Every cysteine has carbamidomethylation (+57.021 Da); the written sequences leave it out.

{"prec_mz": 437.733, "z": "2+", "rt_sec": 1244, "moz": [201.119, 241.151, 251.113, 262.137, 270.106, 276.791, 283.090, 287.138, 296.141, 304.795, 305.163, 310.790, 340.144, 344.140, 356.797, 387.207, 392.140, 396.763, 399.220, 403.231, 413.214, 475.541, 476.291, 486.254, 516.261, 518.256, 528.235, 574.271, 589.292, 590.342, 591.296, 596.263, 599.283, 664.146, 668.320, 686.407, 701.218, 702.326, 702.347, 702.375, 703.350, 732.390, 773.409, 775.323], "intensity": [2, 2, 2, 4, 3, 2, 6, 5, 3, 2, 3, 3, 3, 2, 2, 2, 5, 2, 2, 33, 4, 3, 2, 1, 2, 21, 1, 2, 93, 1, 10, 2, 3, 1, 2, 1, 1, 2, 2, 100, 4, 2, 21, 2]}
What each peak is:
- y3, 403.231
- y4, 518.256
- y5, 589.292
- y6, 702.375
- y7, 773.409
- y7 2+, 387.207
- y2-NH3, 287.138
- LADV internal, 399.220
Interpretation: TALADVER (confident)
PTMs: none
Molecular formula: C36H63N11O14
Theoretical neutral mass: 873.4556 Da
Cleavages seen: 5 of 7
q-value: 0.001
Protein: Inner membrane protein (CCNA_00072, A0A0H3C2N3)
Species: Caulobacter vibrioides
Measured neutral mass: 873.451 Da

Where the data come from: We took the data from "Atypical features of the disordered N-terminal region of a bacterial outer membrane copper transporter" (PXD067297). The sample material stems from Caulobacter vibrioides NA1000. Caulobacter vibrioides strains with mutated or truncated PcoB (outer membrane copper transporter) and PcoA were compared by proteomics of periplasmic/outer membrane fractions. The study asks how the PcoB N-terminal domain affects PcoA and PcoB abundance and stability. Recorded for this sample: strain: NA1000; medium: PYE. Enzyme used for proteolysis: trypsin. Instrument = timsTOF Pro.